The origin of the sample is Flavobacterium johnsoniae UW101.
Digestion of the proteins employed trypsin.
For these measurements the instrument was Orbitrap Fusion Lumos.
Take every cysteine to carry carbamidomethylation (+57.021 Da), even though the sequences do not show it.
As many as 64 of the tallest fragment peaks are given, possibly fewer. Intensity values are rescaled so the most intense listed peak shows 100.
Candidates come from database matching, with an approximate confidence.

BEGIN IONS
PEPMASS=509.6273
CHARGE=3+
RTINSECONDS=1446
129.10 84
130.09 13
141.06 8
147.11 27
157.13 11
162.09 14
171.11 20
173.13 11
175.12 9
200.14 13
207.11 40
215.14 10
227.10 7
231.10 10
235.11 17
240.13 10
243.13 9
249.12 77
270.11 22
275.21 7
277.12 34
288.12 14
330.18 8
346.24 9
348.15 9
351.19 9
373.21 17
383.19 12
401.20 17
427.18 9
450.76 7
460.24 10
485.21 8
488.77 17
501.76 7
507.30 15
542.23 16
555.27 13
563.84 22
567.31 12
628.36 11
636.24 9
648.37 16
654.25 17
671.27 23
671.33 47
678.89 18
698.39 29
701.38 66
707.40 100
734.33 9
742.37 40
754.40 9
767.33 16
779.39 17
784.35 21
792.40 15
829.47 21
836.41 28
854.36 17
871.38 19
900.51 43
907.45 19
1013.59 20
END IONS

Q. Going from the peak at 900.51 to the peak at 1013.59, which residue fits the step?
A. A residue mass of 113.08, that of leucine or isoleucine (L/I), matches the observed gap of 113.08.

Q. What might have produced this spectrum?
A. IGTELLAKPEEAKK
Match confidence: 0.99

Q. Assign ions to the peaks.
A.
- 707.40: y13^2
- 129.10: y1-H2O
- 701.38: y6
- 900.51: y8
- 698.39: y13-H2O^2
- 147.11: y1
- 563.84: y10^2
- 270.11: int(GTE-H2O)
- 829.47: y7
- 171.11: b2
- 1013.59: y9
- 678.89: y12^2
- 401.20: b4
- 373.21: a4
- 507.30: y9^2
- 288.12: int(GTE)
- 555.27: int(PEEAK)
- 130.09: y1-NH3
- 383.19: b4-H2O
- 628.36: y11^2
- 427.18: int(PEEA)
- 346.24: y3
- 351.19: y6^2
- 275.21: y2
- 450.76: y8^2

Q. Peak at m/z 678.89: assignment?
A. m/z: 678.89 | Ion: y12^2 | Description: the last 12 residues (TELLAKPEEAKK), charge 2+

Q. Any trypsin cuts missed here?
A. Count: 1. Location: after K13.